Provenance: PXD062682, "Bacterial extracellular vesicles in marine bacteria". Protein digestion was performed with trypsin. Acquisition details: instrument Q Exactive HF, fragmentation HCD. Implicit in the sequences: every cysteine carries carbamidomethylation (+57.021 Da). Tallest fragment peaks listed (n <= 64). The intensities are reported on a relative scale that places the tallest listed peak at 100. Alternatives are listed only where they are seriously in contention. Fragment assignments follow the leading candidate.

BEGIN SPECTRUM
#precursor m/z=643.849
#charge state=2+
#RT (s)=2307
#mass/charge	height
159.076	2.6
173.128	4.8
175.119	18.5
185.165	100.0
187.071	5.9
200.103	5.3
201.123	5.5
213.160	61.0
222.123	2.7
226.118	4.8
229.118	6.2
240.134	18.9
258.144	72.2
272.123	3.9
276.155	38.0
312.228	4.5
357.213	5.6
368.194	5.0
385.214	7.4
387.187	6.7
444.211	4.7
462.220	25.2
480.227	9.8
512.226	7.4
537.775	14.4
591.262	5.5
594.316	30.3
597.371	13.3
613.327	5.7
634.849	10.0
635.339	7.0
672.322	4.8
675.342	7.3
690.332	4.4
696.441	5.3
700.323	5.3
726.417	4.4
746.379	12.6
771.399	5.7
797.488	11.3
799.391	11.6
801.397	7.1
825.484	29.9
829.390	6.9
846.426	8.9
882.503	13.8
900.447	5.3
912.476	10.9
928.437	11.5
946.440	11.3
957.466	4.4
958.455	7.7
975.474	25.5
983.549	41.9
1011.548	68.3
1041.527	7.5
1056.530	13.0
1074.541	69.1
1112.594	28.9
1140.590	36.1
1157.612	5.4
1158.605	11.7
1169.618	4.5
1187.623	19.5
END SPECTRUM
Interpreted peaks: 276.155 y2+; 462.220 y4+; 591.262 y5+; 690.332 y6+; 846.426 y7+; 975.474 y8+; 1074.541 y9+; 537.775 y9++; 1187.623 y10+; 594.316 y10++; 213.160 b2+; 312.228 b3+; 597.371 b5+; 696.441 b6+; 825.484 b7+; 882.503 b8+; 1011.548 b9+; 1140.590 b10+; 258.144 y2-H2O+; 387.187 y3-H2O+; 444.211 y4-H2O+; 672.322 y6-H2O+; 957.466 y8-H2O+; 958.455 y8-NH3+; 1056.530 y9-H2O+; 1169.618 y10-H2O+; 185.165 a2+; 797.488 a7+; 983.549 a9+; 1112.594 a10+; 634.849 p-H2O++; 635.339 p-NH3++; 159.076 internal-EG-CO; 187.071 internal-EG; 201.123 internal-VE-CO; 229.118 internal-VE
Interpretation: VLVERVEGEEK (99%)
Modified residues: none
Theoretical neutral mass: 1285.6878 Da
Intensity explained: 78%
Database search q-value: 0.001
Measured neutral mass: 1285.683 Da
Stretches of unproven order: none